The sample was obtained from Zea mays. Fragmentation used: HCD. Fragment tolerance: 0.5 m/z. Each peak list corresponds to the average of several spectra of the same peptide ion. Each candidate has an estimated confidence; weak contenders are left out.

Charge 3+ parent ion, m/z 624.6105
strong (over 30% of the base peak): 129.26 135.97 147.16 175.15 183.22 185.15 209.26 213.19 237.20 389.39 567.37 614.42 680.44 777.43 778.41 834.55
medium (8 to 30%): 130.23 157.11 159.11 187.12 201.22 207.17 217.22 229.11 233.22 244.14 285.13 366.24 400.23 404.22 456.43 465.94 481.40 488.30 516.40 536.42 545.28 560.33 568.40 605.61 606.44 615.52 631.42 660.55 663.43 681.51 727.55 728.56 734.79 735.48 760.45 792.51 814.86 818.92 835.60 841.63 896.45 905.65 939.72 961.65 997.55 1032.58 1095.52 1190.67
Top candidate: FAC(+57.02)HFDPYGPIYNDR
How sure: secure
PTMs: carbamidomethylation on C3
Elemental formula: C86H114N22O24S
Calculated monoisotopic mass: 1870.8097 Da
Share of listed intensity explained: 45%
Bond coverage: 10 of 14
Peak identities:
  135.97 imm. Y
  175.15 y1+
  201.22 b2-H2O+
  389.39 y6++
  404.22 y3+
  488.30 a4+
  516.40 b4+
  567.37 y4+
  568.40 y4+ isotope
  605.61 y10++
  663.43 b5+ or y5-NH3+
  680.44 y5+
  681.51 y5+ isotope
  734.79 b12++
  760.45 y6-NH3+ or b6-H2O+
  777.43 y6+
  778.41 b6+
  834.55 y7+
  835.60 y7+ isotope
  997.55 y8+
  1095.52 b9+